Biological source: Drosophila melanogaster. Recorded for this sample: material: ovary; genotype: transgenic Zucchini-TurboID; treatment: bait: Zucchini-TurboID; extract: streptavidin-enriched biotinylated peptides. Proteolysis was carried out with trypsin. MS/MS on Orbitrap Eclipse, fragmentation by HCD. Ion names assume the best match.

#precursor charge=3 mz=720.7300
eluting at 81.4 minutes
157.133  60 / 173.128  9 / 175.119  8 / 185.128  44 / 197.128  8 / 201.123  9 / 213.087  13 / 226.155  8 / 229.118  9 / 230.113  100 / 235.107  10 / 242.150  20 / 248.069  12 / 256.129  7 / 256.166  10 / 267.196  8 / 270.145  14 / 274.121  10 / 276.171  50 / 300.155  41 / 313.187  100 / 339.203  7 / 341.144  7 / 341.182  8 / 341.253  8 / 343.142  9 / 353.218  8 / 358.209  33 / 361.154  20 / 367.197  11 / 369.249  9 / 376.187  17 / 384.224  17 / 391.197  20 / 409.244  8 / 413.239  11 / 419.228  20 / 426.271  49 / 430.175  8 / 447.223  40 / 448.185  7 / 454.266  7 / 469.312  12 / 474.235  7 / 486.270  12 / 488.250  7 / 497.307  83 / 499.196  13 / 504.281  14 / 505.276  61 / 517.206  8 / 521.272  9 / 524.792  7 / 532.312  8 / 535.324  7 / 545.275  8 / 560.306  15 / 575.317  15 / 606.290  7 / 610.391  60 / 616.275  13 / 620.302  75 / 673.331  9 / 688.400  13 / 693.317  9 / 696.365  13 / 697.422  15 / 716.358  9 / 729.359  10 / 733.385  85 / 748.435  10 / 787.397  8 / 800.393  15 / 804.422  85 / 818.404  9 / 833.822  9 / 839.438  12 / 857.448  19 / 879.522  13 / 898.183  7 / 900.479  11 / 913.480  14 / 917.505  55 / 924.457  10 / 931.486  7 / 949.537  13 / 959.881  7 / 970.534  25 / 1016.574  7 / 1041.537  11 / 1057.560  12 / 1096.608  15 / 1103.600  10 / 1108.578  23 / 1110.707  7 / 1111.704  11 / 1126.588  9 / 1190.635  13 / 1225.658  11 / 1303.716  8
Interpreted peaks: 230.113 (y2 +PN), 358.209 (y3 +K), 505.276 (y4 +F), 620.302 (y5 +D), 733.385 (y6 +I), 367.197 (y6^2+), 804.422 (y7 +A), 917.505 (y8 +L), 1016.574 (y9 +V), 1103.600 (y10 +S), 1190.635 (y11 +S), 1303.716 (y12 +L), 185.128 (b2 +AI), 313.187 (b3 +Q), 426.271 (b4 +L), 497.307 (b5 +A), 610.391 (b6 +I), 697.422 (b7 +S), 857.448 (b8 +C(cam)), 970.534 (b9 +L), 1057.560 (b10 +S), 213.087 (y2-NH3), 341.182 (y3-NH3), 488.250 (y4-NH3), 716.358 (y6-NH3), 787.397 (y7-NH3), 900.479 (y8-NH3), 409.244 (b4-NH3), 839.438 (b8-H2O), 1126.588 (b11-H2O), 1225.658 (b12-H2O), 157.133 (a2), 469.312 (a5), 173.128 (internal IS-CO), 201.123 (internal IS), 226.155 (internal KP), 229.118 (internal ID), 242.150 (internal IQ), 248.069 (internal SC(cam)), 274.121 (internal C(cam)L), 276.171 (internal FK), 300.155 (internal AID), 343.142 (internal ISC(cam)-H2O), 361.154 (internal ISC(cam)), 376.187 (internal IDF), 391.197 (internal DFK), 413.239 (internal LAID), 447.223 (internal AIDF), 448.185 (internal SC(cam)LS), 474.235 (internal ISC(cam)L), 504.281 (internal IDFK)
Candidate: AIQLAISC(cam)LSSVLAIDFKPN (secure, 99%)
Mods: carbamidomethylation on C8 | Precursor mass error: +1.0 ppm | Matched intensity: 74% | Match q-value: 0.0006 | Source protein: Proteasome subunit alpha type-6 (Prosalpha1, Q9XZJ4) | Protein's organism: Drosophila melanogaster | Neutral mass: 2159.168 Da | Order taken from the database: A1-I2, P19-N20